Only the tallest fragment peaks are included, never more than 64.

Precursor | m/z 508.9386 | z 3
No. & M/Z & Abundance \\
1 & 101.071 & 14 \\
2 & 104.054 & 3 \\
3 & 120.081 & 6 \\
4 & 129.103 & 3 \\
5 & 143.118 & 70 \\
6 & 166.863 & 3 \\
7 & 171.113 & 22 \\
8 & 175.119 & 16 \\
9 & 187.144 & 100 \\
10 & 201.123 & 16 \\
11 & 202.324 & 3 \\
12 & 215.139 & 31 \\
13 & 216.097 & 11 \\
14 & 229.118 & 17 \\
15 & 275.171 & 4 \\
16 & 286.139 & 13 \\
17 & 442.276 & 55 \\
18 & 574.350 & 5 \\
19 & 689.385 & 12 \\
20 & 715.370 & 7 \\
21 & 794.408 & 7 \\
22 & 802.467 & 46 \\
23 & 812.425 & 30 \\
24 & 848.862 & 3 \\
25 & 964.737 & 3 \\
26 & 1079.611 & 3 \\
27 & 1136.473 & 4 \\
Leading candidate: GIDLSQVPTGDPLGR
Assignment confidence: probable
Mods: none; Elemental formula: C65H109N19O23; Matched intensity: 55%; Backbone bonds with an ion: 6 of 14; From protein: Dihydrolipoyllysine-residue succinyltransferase component of 2-oxoglutarate dehydrogenase complex (odhB, P16263); Protein's organism: Bacillus subtilis
Annotation:
mz,ion
143.118,a2
442.276,y4
812.425,y8
171.113,b2
229.118,int. ID
175.119,y1
201.123,int. LS
101.071,immonium Q
286.139,b3
216.097,int. SQ
715.370,y7
794.408,y8-18

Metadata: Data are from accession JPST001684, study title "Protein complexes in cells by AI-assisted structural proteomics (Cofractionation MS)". Sample: Bacillus subtilis subsp. subtilis str. 168. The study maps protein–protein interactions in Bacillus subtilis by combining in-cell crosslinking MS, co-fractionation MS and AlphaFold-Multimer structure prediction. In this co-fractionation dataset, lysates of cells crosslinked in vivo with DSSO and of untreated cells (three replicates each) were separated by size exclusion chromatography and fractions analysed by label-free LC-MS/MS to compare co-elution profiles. Protein cleavage by trypsin. Acquisition instrument: Q Exactive.